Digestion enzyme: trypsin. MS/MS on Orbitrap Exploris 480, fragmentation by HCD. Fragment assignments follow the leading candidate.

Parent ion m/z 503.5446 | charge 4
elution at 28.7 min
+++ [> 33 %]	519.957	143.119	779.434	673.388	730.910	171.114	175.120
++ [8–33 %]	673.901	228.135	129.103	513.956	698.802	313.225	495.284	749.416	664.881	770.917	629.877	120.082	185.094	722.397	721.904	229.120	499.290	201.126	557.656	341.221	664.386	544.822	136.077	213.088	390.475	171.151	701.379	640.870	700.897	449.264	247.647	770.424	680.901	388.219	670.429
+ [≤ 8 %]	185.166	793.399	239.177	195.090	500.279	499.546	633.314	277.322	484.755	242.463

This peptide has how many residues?
It contains 18 residues.

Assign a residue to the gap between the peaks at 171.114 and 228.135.
Gap of 57.021 observed, consistent with residue mass 57.021 for glycine (G).

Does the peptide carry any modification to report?
Modifications to report: none.

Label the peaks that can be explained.
y1 = 175.120, y3++ = 247.647, y7++ = 495.284, y8++ = 544.822, y10++ = 629.877, y11++ = 673.388, y11+++ = 449.264, y12++ = 730.910, y13++ = 779.434, y13+++ = 519.957, y14+++ = 557.656, b2 = 171.114, b3 = 228.135, b4 = 341.221, y11-H2O++ = 664.386, y11-NH3++ = 664.881, y12-H2O++ = 721.904, y12-NH3++ = 722.397, y13-H2O++ = 770.424, y13-NH3++ = 770.917, a2 = 143.119, a4 = 313.225, p-NH3++++ = 499.290, internal PD-CO = 185.094, internal PD = 213.088, imm(Y) = 136.077

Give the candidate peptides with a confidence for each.
GLGLLPDSGLVLRPEYRR [0.99]

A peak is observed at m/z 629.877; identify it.
mz=629.877; ion=y10++; description=the last 10 residues (GLVLRPEYRR), charge 2+